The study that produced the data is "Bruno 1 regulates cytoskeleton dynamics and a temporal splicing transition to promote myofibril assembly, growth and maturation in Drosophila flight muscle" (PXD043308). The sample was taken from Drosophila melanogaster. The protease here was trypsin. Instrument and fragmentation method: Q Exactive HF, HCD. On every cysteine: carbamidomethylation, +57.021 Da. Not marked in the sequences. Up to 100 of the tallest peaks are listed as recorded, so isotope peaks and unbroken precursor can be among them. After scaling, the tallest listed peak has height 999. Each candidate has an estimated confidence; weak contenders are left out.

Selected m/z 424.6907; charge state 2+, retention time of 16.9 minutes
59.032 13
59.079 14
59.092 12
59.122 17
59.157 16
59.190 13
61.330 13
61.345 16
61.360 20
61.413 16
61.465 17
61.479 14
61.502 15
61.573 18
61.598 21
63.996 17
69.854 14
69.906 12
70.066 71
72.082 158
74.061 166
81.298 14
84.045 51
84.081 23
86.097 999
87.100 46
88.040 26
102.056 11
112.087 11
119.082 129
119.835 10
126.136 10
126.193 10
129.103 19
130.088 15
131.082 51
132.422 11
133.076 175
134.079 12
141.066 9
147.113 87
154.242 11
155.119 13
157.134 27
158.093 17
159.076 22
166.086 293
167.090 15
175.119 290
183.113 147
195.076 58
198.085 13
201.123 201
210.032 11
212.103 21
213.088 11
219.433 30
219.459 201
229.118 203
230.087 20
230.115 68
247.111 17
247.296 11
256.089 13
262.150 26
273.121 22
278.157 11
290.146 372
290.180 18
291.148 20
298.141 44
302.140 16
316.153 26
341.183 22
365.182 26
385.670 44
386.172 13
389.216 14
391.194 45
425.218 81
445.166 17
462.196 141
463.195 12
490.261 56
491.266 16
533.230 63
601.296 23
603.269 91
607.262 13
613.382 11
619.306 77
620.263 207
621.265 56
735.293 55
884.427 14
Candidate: LDSAGDDR
Posterior probability: 99%
Formula: C32H53N11O16; Calculated monoisotopic mass: 847.3672 Da; From protein: Adenylyl cyclase-associated protein (capt, Q9VPX6); Position in protein: 559-566; Species: Drosophila melanogaster; Observed mass: 847.367 Da; Order not shown by the fragments: G5-D6
Marked peaks: 86.097 Imm-L/I, 87.100 Imm-L/I iso1, 88.040 Imm-D, 112.087 Imm-R-NH3, 131.082 internal SA-CO, 141.066 internal SA-H2O, 158.093 y1-NH3+, 159.076 internal SA, 175.119 y1+, 201.123 a2+, 229.118 b2+, 273.121 y2-NH3+, 290.146 y2+, 291.148 y2+ iso1, 298.141 b3-H2O+, 316.153 b3+, 445.166 y4-NH3+, 462.196 y4+, 463.195 y4+ iso1, 533.230 y5+, 620.263 y6+, 621.265 y6+ iso1, 735.293 y7+